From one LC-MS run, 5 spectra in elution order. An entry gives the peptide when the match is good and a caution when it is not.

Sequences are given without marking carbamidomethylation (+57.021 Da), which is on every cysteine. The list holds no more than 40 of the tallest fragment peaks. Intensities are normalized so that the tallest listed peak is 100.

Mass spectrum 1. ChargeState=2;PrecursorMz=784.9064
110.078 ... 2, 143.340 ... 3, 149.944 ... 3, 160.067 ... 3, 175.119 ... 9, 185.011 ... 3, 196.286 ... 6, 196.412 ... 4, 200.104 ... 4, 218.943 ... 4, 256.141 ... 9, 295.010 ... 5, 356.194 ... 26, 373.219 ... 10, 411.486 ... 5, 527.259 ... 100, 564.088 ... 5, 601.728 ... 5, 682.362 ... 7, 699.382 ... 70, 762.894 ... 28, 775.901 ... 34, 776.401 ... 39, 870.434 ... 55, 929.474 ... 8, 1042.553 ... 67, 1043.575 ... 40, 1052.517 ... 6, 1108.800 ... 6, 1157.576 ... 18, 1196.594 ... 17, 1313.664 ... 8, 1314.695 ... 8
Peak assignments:
ion	m/z
y1	175.12
b2	256.14
y3-NH3	356.19
y3	373.22
b5	527.26
y6-NH3	682.36
y6	699.38
p-H2O++	775.90
p-NH3++	776.40
b8	870.43
y8	929.47
y9	1042.55
y10	1157.58
b11	1196.59
y12	1313.66
Rank 1: [Acetyl]-GRGVDLTEPTQPTR [99%]
Calculated monoisotopic mass: 1567.7954 Da
Bonds covered: 7 of 13
Neutral mass: 1567.798 Da
Residues the ladder does not order: G1-R2, G3-V4, T7-E8, P9-Q11, P12-T13

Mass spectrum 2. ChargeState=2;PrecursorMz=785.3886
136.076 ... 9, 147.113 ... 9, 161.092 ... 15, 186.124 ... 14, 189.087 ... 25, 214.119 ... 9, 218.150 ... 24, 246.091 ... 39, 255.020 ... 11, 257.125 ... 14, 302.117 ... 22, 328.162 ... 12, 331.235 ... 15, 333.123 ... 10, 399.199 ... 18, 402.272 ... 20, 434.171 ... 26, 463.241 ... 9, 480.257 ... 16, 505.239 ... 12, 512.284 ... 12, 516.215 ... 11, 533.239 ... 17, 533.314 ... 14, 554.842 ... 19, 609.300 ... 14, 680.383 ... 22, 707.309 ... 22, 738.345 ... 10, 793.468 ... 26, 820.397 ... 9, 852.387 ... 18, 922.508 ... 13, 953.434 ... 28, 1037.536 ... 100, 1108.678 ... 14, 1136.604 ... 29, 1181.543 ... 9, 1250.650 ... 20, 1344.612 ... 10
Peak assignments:
ion	m/z
y1	147.11
a2	161.09
NV-CO internal	186.12
b2	189.09
NV internal	214.12
y2	218.15
MN internal	246.09
b3-H2O	302.12
y3	331.24
SMN internal	333.12
y4	402.27
b4	434.17
IFMA internal	463.24
b5-NH3	516.22
b5	533.24
y5	533.31
y6	680.38
y7	793.47
y8	922.51
y9	1037.54
y10	1136.60
y11	1250.65
Rank 1: TSMNVN[Deamidated]EIFMAIAK [99%]
Calculated monoisotopic mass: 1568.7579 Da
Bonds covered: 12 of 13
Neutral mass: 1568.763 Da
Residues the ladder does not order: T1-S2

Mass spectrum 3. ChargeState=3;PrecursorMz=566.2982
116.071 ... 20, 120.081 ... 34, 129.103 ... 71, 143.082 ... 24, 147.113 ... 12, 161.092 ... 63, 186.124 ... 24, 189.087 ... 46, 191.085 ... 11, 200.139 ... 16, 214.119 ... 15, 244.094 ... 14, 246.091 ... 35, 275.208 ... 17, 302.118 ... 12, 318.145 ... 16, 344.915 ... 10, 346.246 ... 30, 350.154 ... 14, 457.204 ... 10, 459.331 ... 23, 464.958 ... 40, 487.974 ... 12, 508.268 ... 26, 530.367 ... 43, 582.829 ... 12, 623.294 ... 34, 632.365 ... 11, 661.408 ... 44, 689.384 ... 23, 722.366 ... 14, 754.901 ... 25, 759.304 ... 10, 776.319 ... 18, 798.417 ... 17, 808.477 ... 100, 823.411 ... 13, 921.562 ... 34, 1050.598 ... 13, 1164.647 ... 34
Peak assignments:
ion	m/z
imm. F	120.08
y1-H2O	129.10
y1	147.11
a2	161.09
NV-CO internal	186.12
b2	189.09
AK internal	200.14
NV internal	214.12
NE internal	244.09
MN internal	246.09
y2	275.21
b3-H2O	302.12
y3	346.25
FMA internal	350.15
NVNE internal	457.20
y4	459.33
y5	530.37
y10++	582.83
y11++	632.37
y6	661.41
y12++	689.38
y13++	754.90
b7-NH3	759.30
b7	776.32
y14++	798.42
y7	808.48
y8	921.56
y9	1050.60
y10	1164.65
Rank 1: TSMNVNEIFMAIAKK [99%]
Calculated monoisotopic mass: 1695.8688 Da
Bonds covered: 14 of 14
Neutral mass: 1695.873 Da
Residues the ladder does not order: none

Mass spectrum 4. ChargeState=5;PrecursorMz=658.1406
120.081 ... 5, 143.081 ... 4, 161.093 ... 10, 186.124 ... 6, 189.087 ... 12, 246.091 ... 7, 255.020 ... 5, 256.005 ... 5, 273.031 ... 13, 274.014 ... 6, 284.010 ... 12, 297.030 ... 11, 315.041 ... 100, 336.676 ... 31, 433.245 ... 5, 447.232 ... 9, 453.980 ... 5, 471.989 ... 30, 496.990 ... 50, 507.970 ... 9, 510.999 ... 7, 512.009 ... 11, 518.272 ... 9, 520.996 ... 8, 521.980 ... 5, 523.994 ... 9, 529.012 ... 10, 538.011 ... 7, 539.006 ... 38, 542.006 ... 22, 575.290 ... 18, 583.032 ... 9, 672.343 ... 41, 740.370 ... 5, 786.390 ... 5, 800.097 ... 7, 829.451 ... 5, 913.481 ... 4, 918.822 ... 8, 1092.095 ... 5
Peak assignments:
ion	m/z
imm. F	120.08
a2	161.09
b2	189.09
y7++	336.68
y4	447.23
y5	518.27
y6	575.29
y7	672.34
y14++	740.37
y8	786.39
y22+++	800.10
y25+++	918.82
Rank 1: TSMNVNEIFM[Oxidation]AIAKKLPKNEPQNPGANSAR [50%]; alternatively TSM[Oxidation]NVNEIFMAIAKKLPKNEPQNPGANSAR [40%]
The site of the modification is ambiguous.
Neutral mass: 3285.667 Da

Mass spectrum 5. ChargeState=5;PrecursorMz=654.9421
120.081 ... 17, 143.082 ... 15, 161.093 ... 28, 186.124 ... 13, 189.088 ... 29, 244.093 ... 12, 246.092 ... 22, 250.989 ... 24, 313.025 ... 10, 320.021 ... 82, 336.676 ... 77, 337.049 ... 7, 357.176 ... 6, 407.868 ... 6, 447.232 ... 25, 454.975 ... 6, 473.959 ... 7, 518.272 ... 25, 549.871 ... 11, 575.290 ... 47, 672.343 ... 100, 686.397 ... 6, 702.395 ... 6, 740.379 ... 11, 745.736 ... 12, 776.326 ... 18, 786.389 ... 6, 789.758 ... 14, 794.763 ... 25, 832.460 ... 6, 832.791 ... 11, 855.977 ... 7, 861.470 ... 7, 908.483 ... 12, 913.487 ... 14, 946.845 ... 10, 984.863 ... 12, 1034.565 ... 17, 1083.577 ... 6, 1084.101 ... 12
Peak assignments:
ion	m/z
imm. F	120.08
a2	161.09
b2	189.09
NE internal	244.09
MN internal	246.09
y7++	336.68
NEI internal	357.18
y4	447.23
y5	518.27
y6	575.29
y7	672.34
y14++	740.38
y21+++	745.74
b7	776.33
y8	786.39
y22+++	794.76
y23+++	832.46
y23+++ isotope	832.79
y25+++	913.49
Rank 1: TSMNVNEIFMAIAKKLPKNEPQNPGANSAR [90%]
Calculated monoisotopic mass: 3269.6649 Da
Bonds covered: 11 of 29
Neutral mass: 3269.674 Da
Residues the ladder does not order: T1-S2, M3-V5, N6-E7, M10-L16, P17-Q22, N27-R30

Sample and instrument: Sample origin: Homo sapiens. Digestion of the proteins employed trypsin. Fragmentation | HCD.